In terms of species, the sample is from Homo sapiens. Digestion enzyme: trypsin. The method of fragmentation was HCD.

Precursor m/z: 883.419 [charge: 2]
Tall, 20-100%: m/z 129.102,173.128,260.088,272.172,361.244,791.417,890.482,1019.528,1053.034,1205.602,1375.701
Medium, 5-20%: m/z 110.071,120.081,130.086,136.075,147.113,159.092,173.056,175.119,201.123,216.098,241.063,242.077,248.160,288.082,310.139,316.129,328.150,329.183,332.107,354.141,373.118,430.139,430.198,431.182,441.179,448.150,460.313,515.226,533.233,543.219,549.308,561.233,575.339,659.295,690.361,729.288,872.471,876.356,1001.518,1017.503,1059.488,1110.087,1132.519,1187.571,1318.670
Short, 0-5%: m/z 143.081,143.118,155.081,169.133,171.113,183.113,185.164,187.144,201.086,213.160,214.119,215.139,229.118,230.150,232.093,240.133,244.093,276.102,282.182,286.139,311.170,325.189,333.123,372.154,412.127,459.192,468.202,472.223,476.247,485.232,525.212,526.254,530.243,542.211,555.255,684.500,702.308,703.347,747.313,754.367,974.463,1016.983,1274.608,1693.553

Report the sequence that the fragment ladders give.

In neutral form, the 2+ precursor at m/z 883.419 has a mass of 1764.823 Da.

In the y series, reading runs from the C-terminus and begins at water plus a proton (19.018):
y1 147.113: +128.095 = K
y2 248.160: +101.047 = T
y3 361.244: +113.084 = L/I
y4 460.313: +99.069 = V
y5 575.339: +115.026 = D
y6 690.361: +115.022 = D
y7 791.417: +101.056 = T
y8 890.482: +99.065 = V
y9 1019.528: +129.046 = E
y10 1205.602: +186.074 = W
y12 1375.701: +170.099 = a mass that would fit A + V, or G + L/I
Remaining mass between the last y ion and MH+: 390.13 = residues left unassigned

b ladder, starting at 1.007 for a proton, read from the N-terminus:
b2 173.056: +172.049 = a mass that would fit D + G
b3 260.088: +87.032 = S
b5 448.150: +188.062 = a mass that would fit G + M, or S + T
b6 561.233: +113.083 = L/I
b7 747.313: +186.080 = W
b8 876.356: +129.043 = E

Between the cleavages of b 260.088 and y 1375.701, by the precursor mass: 131.05 = M
Between the cleavages of b 448.150 and y 1375.701, by the precursor mass: 57.01 = G

Sequence with mass gaps: <gap 172.049>SMGLWEVTDDVLTK. Read L as L or I.

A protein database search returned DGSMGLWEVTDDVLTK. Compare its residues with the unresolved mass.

172.049 Da is DG, whose residues add up to 172.048.
Calculated mass 1764.824 Da; observed 1764.823 Da.

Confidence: 99%
Annotated peaks: 1205.60 -> y10+, 1019.53 -> y9+, 890.48 -> y8+, 791.42 -> y7+, 1375.70 -> y12+, 129.10 -> y1-H2O+, 173.13 -> int. VT-CO, 361.24 -> y3+, 260.09 -> b3+, 543.22 -> b6-H2O+, 201.12 -> int. VT, 242.08 -> b3-H2O+, 147.11 -> y1+, 159.09 -> immonium W, 248.16 -> y2+, 575.34 -> y5+, 460.31 -> y4+, 690.36 -> y6+, 1001.52 -> y9-H2O+, 430.14 -> b5-H2O+, 561.23 -> b6+, 448.15 -> b5+, 130.09 -> y1-NH3+, 173.06 -> b2+, 876.36 -> b8+, 373.12 -> b4-H2O+, 872.47 -> y8-H2O+, 316.13 -> int. WE, 332.11 -> int. TDD, 276.10 -> int. GSM, 183.11 -> int. VT-H2O, 187.14 -> int. LT-CO, 229.12 -> int. EV, 747.31 -> b7+, 171.11 -> int. GL, 215.14 -> int. LT, 185.16 -> int. VL-CO, 143.12 -> int. GL-CO, 213.16 -> int. VL, 230.15 -> y2-H2O+, 333.12 -> int. GSMG, 232.09 -> a3+